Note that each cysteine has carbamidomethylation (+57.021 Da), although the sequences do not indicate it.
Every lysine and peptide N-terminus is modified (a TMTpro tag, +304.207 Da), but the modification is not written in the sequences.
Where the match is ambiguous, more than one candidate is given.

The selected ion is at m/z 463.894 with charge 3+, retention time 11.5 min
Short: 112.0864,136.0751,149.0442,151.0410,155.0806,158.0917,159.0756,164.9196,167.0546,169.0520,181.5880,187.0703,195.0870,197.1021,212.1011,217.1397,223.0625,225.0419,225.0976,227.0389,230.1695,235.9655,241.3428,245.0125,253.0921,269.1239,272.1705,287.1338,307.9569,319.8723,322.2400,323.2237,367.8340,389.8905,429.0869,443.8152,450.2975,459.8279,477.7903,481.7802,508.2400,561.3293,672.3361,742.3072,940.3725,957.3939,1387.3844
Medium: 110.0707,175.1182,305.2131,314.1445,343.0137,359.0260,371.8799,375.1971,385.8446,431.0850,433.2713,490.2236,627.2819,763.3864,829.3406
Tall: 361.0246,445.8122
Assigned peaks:
* 175.1182 = y1
* 375.1971 = y3
* 490.2236 = y4
* 627.2819 = y5
* 314.1445 = y5²⁺
* 742.3072 = y6
* 829.3406 = y7
* 957.3939 = y8
* 433.2713 = b1
* 561.3293 = b2
* 763.3864 = b4
* 508.2400 = b6²⁺
* 158.0917 = y1-NH3
* 287.1338 = y2-NH3
* 940.3725 = y8-NH3
* 110.0707 = imm. H
* 112.0864 = imm. R-NH3
* 305.2131 = tag ion
Best candidate: QQSDHDAER
Confidence: 0.99
PTMs: only the fixed ones; Molecular formula: C49[13C]7H89N17[15N]2O22; Share of listed intensity explained: 36%; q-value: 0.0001; From protein: Plectin (Plec, Q9QXS1); Organism: Mus musculus; Measured neutral mass: 1388.660 Da

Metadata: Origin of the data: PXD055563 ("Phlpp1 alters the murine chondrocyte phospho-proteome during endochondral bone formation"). The sample material stems from Mus musculus. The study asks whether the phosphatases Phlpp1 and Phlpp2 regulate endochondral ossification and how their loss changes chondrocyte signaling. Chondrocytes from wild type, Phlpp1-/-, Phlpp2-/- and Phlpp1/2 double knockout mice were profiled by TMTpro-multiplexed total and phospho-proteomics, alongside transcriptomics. Sample details: material: chondrocytes; extract: total protein (unenriched); fraction: 04. Proteins were digested with trypsin. Acquisition was done on Orbitrap Fusion Lumos.